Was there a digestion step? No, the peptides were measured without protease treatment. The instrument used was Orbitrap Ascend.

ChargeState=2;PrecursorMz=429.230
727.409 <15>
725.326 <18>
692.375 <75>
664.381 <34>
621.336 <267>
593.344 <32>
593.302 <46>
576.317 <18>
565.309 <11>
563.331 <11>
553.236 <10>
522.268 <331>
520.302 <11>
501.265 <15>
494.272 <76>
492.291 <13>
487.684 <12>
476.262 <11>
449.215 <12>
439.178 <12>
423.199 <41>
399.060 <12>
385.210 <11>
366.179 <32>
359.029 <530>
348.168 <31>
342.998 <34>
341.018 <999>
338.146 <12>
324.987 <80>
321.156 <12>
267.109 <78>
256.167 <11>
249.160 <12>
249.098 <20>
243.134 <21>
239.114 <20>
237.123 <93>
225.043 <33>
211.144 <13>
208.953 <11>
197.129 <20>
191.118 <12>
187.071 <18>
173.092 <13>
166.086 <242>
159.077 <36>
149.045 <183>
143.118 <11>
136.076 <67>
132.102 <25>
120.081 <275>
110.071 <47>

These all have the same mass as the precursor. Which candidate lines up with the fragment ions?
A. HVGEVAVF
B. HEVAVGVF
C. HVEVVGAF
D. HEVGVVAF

(D)

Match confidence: very strong, 99%
Matched peaks:
| m/z | ion |
|---|---|
| 110.071 | immonium H |
| 120.081 | immonium F |
| 166.086 | y1 |
| 237.123 | y2 |
| 239.114 | a2 |
| 249.098 | b2-H2O |
| 256.167 | int(VGV) |
| 267.109 | b2 |
| 348.168 | b3-H2O |
| 366.179 | b3 |
| 385.210 | int(EVGV) |
| 423.199 | b4 |
| 494.272 | a5 |
| 522.268 | b5 |
| 593.344 | a6 |
| 621.336 | b6 |
| 664.381 | a7 |
| 692.375 | b7 |